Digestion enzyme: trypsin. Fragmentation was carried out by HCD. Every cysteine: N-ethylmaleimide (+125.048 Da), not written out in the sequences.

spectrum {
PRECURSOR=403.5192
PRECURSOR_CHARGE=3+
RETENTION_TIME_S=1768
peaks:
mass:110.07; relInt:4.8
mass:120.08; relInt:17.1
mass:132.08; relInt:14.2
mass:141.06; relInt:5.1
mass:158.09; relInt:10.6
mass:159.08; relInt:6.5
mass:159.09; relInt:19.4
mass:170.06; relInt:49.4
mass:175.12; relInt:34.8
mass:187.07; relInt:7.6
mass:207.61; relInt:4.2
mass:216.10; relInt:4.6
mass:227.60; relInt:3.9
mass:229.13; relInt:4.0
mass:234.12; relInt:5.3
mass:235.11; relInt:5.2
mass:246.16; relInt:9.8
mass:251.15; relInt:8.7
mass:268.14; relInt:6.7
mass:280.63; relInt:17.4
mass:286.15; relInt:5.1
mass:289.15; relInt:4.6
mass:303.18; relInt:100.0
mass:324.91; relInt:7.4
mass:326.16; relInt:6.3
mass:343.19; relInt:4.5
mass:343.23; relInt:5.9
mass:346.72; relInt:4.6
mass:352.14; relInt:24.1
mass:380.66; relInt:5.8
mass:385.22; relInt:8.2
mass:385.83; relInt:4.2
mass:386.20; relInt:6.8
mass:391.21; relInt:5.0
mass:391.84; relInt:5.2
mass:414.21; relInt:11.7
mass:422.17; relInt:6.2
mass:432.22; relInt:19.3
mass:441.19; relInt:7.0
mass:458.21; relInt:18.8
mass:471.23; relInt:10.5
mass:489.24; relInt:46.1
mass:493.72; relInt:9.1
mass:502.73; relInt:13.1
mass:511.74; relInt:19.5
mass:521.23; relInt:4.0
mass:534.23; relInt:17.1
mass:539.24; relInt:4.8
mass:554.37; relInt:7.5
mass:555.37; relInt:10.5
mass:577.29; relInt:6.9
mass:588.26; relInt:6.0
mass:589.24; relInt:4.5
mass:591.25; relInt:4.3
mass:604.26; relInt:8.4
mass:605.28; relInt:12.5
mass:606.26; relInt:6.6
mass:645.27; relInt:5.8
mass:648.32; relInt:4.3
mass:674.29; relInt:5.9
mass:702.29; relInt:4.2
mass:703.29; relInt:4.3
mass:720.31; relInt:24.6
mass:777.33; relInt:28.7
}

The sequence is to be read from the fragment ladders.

Given a precursor m/z of 403.5192 and a charge of 3+, the neutral mass equals 1207.536 Da.

Stepping through the y ions from the C-terminus, beginning from water plus a proton (19.018):
y1 175.12: +156.10 = R
y2 246.16: +71.04 = A
y3 303.18: +57.02 = G
y4 432.22: +129.04 = E
y5 489.24: +57.02 = G
y6 604.26: +115.02 = D
Remaining mass between the last y ion and MH+: 604.28 = a gap, not read here

Stepping through the b ions from the N-terminus, beginning from a proton (1.007):
b2 343.19: +342.18 = tentatively R + W, order unknown
b3 458.21: +115.02 = D
b4 605.28: +147.07 = F
b5 720.31: +115.03 = D
b6 777.33: +57.02 = G

Putting the steps together: [342.18]DFDGEGAR. This is not a full sequence.

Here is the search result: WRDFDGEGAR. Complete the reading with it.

WR accounts for the 342.18 gap (calc. 342.180).
The whole peptide comes to 1207.537 Da, against 1207.536 measured.

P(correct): 99%
Ions assigned: 303.18 = y3, 489.24 = y5, 175.12 = y1, 777.33 = b6, 720.31 = b5, 352.14 = b5-NH3 2+, 511.74 = y9 2+, 159.09 = W immonium, 432.22 = y4, 458.21 = b3, 120.08 = F immonium, 534.23 = int(RDFD), 502.73 = y9-H2O 2+, 605.28 = b4, 414.21 = y4-H2O, 158.09 = y1-NH3, 471.23 = y5-H2O, 246.16 = y2, 604.26 = y6, 187.07 = int(GE), 441.19 = b3-NH3, 577.29 = a4, 159.08 = int(GE-CO), 326.16 = b2-NH3, 588.26 = b4-NH3, 380.66 = b6-NH3 2+, 286.15 = y3-NH3, 343.19 = b2, 703.29 = b5-NH3, 207.61 = y4-H2O 2+, 229.13 = y2-NH3